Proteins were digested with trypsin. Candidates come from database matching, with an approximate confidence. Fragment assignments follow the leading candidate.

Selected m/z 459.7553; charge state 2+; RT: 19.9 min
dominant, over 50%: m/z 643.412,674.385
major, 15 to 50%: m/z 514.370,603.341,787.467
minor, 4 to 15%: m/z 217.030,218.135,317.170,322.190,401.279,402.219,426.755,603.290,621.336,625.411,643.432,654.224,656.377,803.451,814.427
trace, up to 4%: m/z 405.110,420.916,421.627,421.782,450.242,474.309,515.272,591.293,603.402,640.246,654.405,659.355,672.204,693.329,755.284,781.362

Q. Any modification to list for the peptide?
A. No, none to report.

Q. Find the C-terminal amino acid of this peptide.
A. That is arginine (R).

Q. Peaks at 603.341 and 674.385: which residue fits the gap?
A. The difference is 71.044, which corresponds to alanine (A), residue mass 71.037.

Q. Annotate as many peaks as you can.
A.
mz,ion
674.385,y6
603.341,y5
787.467,y7
656.377,y6-H2O
474.309,y4

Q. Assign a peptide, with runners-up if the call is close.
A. MIAELVSR
Confidence: 98%
Close rivals: nothing close

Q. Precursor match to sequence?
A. The error is -4.8 ppm, given a calculated m/z of 459.7575.